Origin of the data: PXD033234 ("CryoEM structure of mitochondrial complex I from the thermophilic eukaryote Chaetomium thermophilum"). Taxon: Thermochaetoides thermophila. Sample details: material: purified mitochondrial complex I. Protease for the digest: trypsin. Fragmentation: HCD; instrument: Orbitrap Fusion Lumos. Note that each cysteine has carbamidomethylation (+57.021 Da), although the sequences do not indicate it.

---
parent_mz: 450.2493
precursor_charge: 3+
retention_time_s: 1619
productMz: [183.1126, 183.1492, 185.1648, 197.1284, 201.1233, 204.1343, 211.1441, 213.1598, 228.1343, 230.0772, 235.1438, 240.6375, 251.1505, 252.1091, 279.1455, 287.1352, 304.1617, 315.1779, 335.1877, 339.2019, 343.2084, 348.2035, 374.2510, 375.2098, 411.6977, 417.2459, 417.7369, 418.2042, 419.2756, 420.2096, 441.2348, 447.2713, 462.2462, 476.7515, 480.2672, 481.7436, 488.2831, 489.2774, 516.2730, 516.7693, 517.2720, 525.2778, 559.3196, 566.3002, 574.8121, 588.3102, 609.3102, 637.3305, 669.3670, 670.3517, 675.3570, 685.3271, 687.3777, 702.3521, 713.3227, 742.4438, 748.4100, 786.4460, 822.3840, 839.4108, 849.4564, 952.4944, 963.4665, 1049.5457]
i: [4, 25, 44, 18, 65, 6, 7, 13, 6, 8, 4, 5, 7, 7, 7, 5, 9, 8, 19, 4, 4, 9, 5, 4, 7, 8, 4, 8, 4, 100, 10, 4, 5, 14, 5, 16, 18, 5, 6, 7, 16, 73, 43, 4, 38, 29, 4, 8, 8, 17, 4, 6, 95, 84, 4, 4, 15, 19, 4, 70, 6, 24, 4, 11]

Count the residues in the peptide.
The peptide has 12 residues.

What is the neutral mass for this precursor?
It comes to 1347.726 Da, via (m/z − 1.00728) × 3.

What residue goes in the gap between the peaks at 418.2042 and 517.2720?
The gap comes to 99.0678. The residue that fits is valine (V), residue mass 99.0684.

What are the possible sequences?
- TVVPIHNAVNER (secure)

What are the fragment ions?
304.1617 y2; 418.2042 y3; 517.2720 y4; 588.3102 y5; 702.3521 y6; 839.4108 y7; 420.2096 y7++; 952.4944 y8; 476.7515 y8++; 1049.5457 y9; 525.2778 y9++; 574.8121 y10++; 201.1233 b2; 287.1352 y2-NH3; 685.3271 y6-NH3; 822.3840 y7-NH3; 411.6977 y7-NH3++; 516.2730 y9-H2O++; 516.7693 y9-NH3++; 566.3002 y10-NH3++; 183.1126 b2-H2O; 183.1492 internal-PI-CO; 197.1284 internal-VP; 211.1441 internal-PI; 251.1505 internal-IH; 252.1091 internal-HN; 348.2035 internal-PIH; 447.2713 internal-VPIH; 462.2462 internal-PIHN
Likely co-fragmented peptide: IVQAALER, charge 2, m/z 450.27; its peaks: 213.1598 b2; 417.2459 y3; 488.2831 y4; 559.3196 y5; 687.3777 y6; 786.4460 y7